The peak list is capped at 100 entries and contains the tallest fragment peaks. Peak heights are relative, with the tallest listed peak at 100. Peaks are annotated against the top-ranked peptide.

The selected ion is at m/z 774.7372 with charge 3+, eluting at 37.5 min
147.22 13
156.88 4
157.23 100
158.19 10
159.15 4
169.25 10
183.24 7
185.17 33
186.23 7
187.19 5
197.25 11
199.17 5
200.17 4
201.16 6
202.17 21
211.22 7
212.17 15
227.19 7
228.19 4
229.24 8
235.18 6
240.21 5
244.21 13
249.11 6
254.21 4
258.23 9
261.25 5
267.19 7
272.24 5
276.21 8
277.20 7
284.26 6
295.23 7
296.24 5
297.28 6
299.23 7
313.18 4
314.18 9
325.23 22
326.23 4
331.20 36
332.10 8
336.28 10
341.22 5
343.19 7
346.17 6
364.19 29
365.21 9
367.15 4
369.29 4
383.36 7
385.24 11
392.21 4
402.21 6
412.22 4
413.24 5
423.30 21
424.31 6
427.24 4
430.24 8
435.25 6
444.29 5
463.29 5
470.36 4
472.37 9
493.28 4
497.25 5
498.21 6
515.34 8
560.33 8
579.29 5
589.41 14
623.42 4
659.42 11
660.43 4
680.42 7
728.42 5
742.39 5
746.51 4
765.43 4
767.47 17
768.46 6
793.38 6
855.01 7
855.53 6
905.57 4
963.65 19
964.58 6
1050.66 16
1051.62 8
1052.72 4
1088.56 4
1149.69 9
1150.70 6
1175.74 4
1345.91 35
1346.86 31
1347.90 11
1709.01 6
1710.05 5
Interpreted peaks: 147.22 -> y1 | 276.21 -> y2 | 423.30 -> y3 | 212.17 -> y3++ | 623.42 -> y5 | 767.47 -> y7 | 963.65 -> y9 | 1050.66 -> y10 | 1149.69 -> y11 | 1345.91 -> y13 | 1709.01 -> y16 | 855.01 -> y16++ | 185.17 -> b2 | 272.24 -> b3 | 515.34 -> b5 | 1088.56 -> b21++ | 254.21 -> b3-H2O | 369.29 -> b4-NH3 | 497.25 -> b5-H2O | 157.23 -> a2 | 244.21 -> a3 | 258.23 -> y2-H2O or b5++ | 424.31 -> y3 13C | 768.46 -> y7 13C | 964.58 -> y9 13C | 1051.62 -> y10 13C | 1150.70 -> y11 13C | 1346.86 -> y13 13C | 1710.05 -> y16 13C
Assignment: AISNEVPEHPVVSPVSGSIFEK (secure, 99%)
Chemical formula: C104H164N26O34 | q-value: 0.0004 | Observed mass: 2321.190 Da | Termini: one end was not made by the enzyme | Order not shown by the fragments: A1-I2, N4-E5, P7-H9, P10-V11, P14-V15, S16-G17, S18-I19

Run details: The biological source of the sample is Apis mellifera. Conditions of this sample: material: hemocytes; extract: cell-surface tryptic shaving peptides. For digestion, trypsin was used. Tandem mass spectra were obtained on Orbitrap Exploris 240 by means of HCD fragmentation. MS2 resolution: low (0.5 m/z tolerance).